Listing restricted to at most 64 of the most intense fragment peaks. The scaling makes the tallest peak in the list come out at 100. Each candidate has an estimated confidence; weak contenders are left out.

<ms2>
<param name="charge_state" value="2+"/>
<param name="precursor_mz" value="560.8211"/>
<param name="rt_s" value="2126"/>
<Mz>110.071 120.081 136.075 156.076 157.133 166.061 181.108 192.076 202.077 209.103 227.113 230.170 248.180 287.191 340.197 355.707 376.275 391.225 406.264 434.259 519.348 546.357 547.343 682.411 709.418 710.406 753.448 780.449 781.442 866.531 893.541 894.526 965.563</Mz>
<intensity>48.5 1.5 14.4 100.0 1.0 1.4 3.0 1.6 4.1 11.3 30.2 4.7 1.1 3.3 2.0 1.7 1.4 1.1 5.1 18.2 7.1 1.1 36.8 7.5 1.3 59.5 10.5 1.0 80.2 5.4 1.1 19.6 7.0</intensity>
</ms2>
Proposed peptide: [TMT6plex]-GFIYAIAH
ID confidence: confident, 99%
Formula: C52[13C]4H82N11[15N]O12
Precursor error: -0.3 ppm
Matched intensity: 96%
Backbone bonds with an ion: 7 of 7
Neutral mass: 1119.628 Da
Residues whose order the peaks leave open: none
Assigned peaks:
156.076,y1+
227.113,y2+
340.197,y3+
287.191,b1+
434.259,b2+
547.343,b3+
710.406,b4+
781.442,b5+
894.526,b6+
965.563,b7+
209.103,y2-H2O+
406.264,a2+
519.348,a3+
682.411,a4+
753.448,a5+
866.531,a6+
110.071,imm. H
120.081,imm. F
136.075,imm. Y
230.170,tag ion

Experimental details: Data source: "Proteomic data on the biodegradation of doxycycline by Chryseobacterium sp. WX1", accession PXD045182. The sample originates from Chryseobacterium sp. P567. Sample details: strain: WX1; material: cells; time: 24 h; medium: doxycycline degradation medium. Proteins were proteolysed with trypsin. Mass spectrometer Orbitrap Exploris 480, fragmentation HCD.